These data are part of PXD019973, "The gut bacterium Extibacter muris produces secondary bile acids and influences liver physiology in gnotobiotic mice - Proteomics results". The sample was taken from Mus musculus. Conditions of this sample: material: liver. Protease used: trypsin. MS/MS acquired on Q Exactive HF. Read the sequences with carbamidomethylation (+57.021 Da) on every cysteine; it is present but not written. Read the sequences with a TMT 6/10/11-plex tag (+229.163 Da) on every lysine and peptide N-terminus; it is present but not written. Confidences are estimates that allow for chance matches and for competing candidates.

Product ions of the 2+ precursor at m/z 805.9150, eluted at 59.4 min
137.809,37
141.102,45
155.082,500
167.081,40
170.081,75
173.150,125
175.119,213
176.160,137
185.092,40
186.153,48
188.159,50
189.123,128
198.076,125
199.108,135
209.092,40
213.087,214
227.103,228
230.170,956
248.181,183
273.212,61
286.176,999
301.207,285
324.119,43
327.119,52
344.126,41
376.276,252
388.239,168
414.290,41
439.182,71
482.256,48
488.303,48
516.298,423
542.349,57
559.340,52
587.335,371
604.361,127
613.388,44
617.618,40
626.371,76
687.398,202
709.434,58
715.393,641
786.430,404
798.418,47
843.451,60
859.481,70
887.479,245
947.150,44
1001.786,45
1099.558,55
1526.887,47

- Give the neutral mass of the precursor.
  The m/z less the proton mass (1.00728), all multiplied by 2, is 1609.815 Da.

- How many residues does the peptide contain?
  It has 14 residues.

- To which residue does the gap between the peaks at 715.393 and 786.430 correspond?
  The residue mass of alanine (A) is 71.037, which matches the gap of 71.037.

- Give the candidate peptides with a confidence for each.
  ASQAQATPDPEPGL, 99%

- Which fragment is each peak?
  155.082 is int(PG), 185.092 is int(PD-CO), 189.123 is y2, 199.108 is int(TP), 209.092 is int(PE-H2O), 213.087 is int(PD), 227.103 is int(PE), 230.170 is whole tag, 273.212 is a1, 286.176 is y3, 301.207 is b1, 388.239 is b2, 439.182 is int(PDPE), 488.303 is a3, 516.298 is b3, 559.340 is a4, 587.335 is b4, 687.398 is a5, 715.393 is b5, 786.430 is b6, 859.481 is a7, 887.479 is b7, 1099.558 is b9

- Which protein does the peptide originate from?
  Golgi reassembly-stacking protein 1 (Gorasp1, Q91X51), residues 433 to 446.

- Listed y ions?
  y2 and y3.